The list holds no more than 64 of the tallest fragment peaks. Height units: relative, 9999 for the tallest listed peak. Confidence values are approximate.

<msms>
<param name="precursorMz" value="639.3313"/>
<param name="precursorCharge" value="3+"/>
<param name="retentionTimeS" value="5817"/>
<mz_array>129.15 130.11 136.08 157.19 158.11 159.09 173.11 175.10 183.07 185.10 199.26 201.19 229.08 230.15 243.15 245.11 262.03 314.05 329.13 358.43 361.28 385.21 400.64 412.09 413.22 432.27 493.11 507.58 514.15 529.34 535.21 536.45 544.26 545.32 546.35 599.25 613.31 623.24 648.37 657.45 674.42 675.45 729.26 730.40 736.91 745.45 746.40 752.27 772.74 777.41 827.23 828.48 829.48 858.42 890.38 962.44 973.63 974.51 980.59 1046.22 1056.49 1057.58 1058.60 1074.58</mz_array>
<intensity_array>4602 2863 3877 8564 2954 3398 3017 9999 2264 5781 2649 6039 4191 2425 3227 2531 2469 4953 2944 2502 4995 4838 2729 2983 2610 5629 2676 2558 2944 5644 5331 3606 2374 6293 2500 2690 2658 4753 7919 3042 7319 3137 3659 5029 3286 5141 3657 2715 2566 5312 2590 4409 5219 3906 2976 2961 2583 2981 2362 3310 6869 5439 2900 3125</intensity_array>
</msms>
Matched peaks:
* 175.10 = y1
* 535.21 = y4
* 648.37 = y5
* 777.41 = y6
* 890.38 = y7
* 1074.58 = y9
* 185.10 = b2
* 385.21 = b4
* 514.15 = b5
* 157.19 = a2 or y1-H2O
What it could be:
1. LAEAENDVLALELTQMR (99%)
Elemental formula: C81H138N22O29S
Monoisotopic mass: 1914.9721 Da
Share of listed intensity explained: 22%
Bond coverage: 9 of 16

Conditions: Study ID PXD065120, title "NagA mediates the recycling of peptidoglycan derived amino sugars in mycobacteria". The sample originates from Mycolicibacterium smegmatis. Sample details: material: whole cells; medium: Middlebrook 7H9; time: mid-exponential phase (OD600 0.8); genotype: nagA deletion mutant. Cleavage enzyme: trypsin. The spectra were recorded on Orbitrap Fusion. Fragment masses are of low resolution, good to about 0.5 m/z.